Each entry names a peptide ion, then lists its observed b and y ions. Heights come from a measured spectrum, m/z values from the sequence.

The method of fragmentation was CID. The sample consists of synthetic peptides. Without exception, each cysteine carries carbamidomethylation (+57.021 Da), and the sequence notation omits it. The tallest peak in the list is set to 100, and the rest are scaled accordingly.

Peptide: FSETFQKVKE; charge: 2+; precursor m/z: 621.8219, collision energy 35
- <peak mz="235.108" i="6"/> (b2)
- <peak mz="276.155" i="24"/> (y2)
- <peak mz="364.150" i="4"/> (b3)
- <peak mz="375.224" i="8"/> (y3)
- <peak mz="389.727" i="2"/> (y6²⁺)
- <peak mz="434.714" i="3"/> (b7²⁺)
- <peak mz="440.250" i="3"/> (y7²⁺)
- <peak mz="465.198" i="7"/> (b4)
- <peak mz="484.248" i="11"/> (b8²⁺)
- <peak mz="503.319" i="19"/> (y4)
- <peak mz="504.772" i="22"/> (y8²⁺)
- <peak mz="548.295" i="54"/> (b9²⁺)
- <peak mz="612.266" i="41"/> (b5)
- <peak mz="631.377" i="13"/> (y5)
- <peak mz="740.325" i="6"/> (b6)
- <peak mz="778.446" i="23"/> (y6)
- <peak mz="868.420" i="13"/> (b7)
- <peak mz="879.493" i="28"/> (y7)
- <peak mz="967.488" i="100"/> (b8)
- <peak mz="1008.536" i="13"/> (y8)
- <peak mz="1095.583" i="8"/> (b9)

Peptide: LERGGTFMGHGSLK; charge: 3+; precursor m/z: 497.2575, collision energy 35
- <peak mz="147.113" i="5"/> (y1)
- <peak mz="200.121" i="2"/> (b3²⁺)
- <peak mz="228.632" i="1"/> (b4²⁺)
- <peak mz="243.134" i="2"/> (b2)
- <peak mz="260.197" i="2"/> (y2)
- <peak mz="271.158" i="17"/> (y5²⁺)
- <peak mz="299.669" i="14"/> (y6²⁺)
- <peak mz="347.229" i="4"/> (y3)
- <peak mz="365.189" i="23"/> (y7²⁺)
- <peak mz="381.201" i="4"/> (b7²⁺)
- <peak mz="399.235" i="5"/> (b3)
- <peak mz="404.250" i="28"/> (y4)
- <peak mz="438.723" i="12"/> (y8²⁺)
- <peak mz="446.721" i="5"/> (b8²⁺)
- <peak mz="456.257" i="2"/> (b4)
- <peak mz="475.232" i="12"/> (b9²⁺)
- <peak mz="489.247" i="24"/> (y9²⁺)
- <peak mz="513.278" i="3"/> (b5)
- <peak mz="541.309" i="21"/> (y5)
- <peak mz="543.761" i="15"/> (b10²⁺)
- <peak mz="546.269" i="4"/> (y11²⁺)
- <peak mz="572.272" i="10"/> (b11²⁺)
- <peak mz="598.331" i="100"/> (y6)
- <peak mz="614.326" i="19"/> (b6)
- <peak mz="615.788" i="29"/> (b12²⁺)
- <peak mz="624.319" i="11"/> (y12²⁺)
- <peak mz="672.330" i="48"/> (b13²⁺)
- <peak mz="688.841" i="6"/> (y13²⁺)
- <peak mz="729.371" i="33"/> (y7)
- <peak mz="761.394" i="48"/> (b7)
- <peak mz="876.440" i="3"/> (y8)
- <peak mz="892.435" i="11"/> (b8)
- <peak mz="949.456" i="11"/> (b9)

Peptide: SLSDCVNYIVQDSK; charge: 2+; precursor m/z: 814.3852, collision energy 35
- <peak mz="234.145" i="4"/> (y2)
- <peak mz="288.155" i="2"/> (b3)
- <peak mz="349.172" i="24"/> (y3)
- <peak mz="403.182" i="3"/> (b4)
- <peak mz="477.230" i="56"/> (y4)
- <peak mz="563.213" i="6"/> (b5)
- <peak mz="576.299" i="100"/> (y5)
- <peak mz="613.298" i="8"/> (y10²⁺)
- <peak mz="662.281" i="20"/> (b6)
- <peak mz="670.811" i="4"/> (y11²⁺)
- <peak mz="689.383" i="56"/> (y6)
- <peak mz="714.327" i="62"/> (y12²⁺)
- <peak mz="770.869" i="1"/> (y13²⁺)
- <peak mz="776.324" i="9"/> (b7)
- <peak mz="852.446" i="43"/> (y7)
- <peak mz="939.388" i="19"/> (b8)
- <peak mz="966.489" i="100"/> (y8)
- <peak mz="1052.472" i="31"/> (b9)
- <peak mz="1065.557" i="35"/> (y9)
- <peak mz="1151.540" i="34"/> (b10)
- <peak mz="1225.588" i="17"/> (y10)
- <peak mz="1279.599" i="17"/> (b11)
- <peak mz="1340.615" i="18"/> (y11)
- <peak mz="1394.626" i="12"/> (b12)
- <peak mz="1427.647" i="17"/> (y12)
- <peak mz="1481.658" i="9"/> (b13)

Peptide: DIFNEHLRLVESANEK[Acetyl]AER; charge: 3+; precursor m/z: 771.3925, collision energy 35
- <peak mz="229.118" i="2"/> (b2)
- <peak mz="304.162" i="4"/> (y2)
- <peak mz="337.677" i="3"/> (y5²⁺)
- <peak mz="375.199" i="13"/> (y3)
- <peak mz="376.187" i="5"/> (b3)
- <peak mz="378.669" i="1"/> (b6²⁺)
- <peak mz="394.698" i="2"/> (y6²⁺)
- <peak mz="430.217" i="4"/> (y7²⁺)
- <peak mz="435.211" i="1"/> (b7²⁺)
- <peak mz="473.733" i="3"/> (y8²⁺)
- <peak mz="490.230" i="2"/> (b4)
- <peak mz="513.262" i="55"/> (b8²⁺)
- <peak mz="538.254" i="3"/> (y9²⁺)
- <peak mz="545.304" i="23"/> (y4)
- <peak mz="569.804" i="91"/> (b9²⁺)
- <peak mz="587.789" i="4"/> (y10²⁺)
- <peak mz="619.272" i="76"/> (b5)
- <peak mz="644.331" i="5"/> (y11²⁺)
- <peak mz="674.347" i="26"/> (y5)
- <peak mz="683.859" i="100"/> (b11²⁺)
- <peak mz="722.381" i="37"/> (y12²⁺)
- <peak mz="727.375" i="56"/> (b12²⁺)
- <peak mz="756.331" i="27"/> (b6)
- <peak mz="762.894" i="77"/> (b13²⁺)
- <peak mz="778.923" i="10"/> (y13²⁺)
- <peak mz="788.390" i="48"/> (y6)
- <peak mz="819.915" i="21"/> (b14²⁺)
- <peak mz="847.453" i="52"/> (y14²⁺)
- <peak mz="859.427" i="23"/> (y7)
- <peak mz="869.415" i="20"/> (b7)
- <peak mz="884.437" i="25"/> (b15²⁺)
- <peak mz="911.974" i="16"/> (y15²⁺)
- <peak mz="946.459" i="54"/> (y8)
- <peak mz="968.995" i="75"/> (y16²⁺)
- <peak mz="1005.008" i="11"/> (b17²⁺)
- <peak mz="1025.516" i="7"/> (b8)
- <peak mz="1042.530" i="90"/> (y17²⁺)
- <peak mz="1069.529" i="26"/> (b18²⁺)
- <peak mz="1075.501" i="74"/> (y9)
- <peak mz="1099.072" i="3"/> (y18²⁺)
- <peak mz="1138.600" i="5"/> (b9)
- <peak mz="1174.570" i="10"/> (y10)
- <peak mz="1237.669" i="8"/> (b10)
- <peak mz="1287.654" i="5"/> (y11)
- <peak mz="1366.711" i="4"/> (b11)
- <peak mz="1524.781" i="2"/> (b13)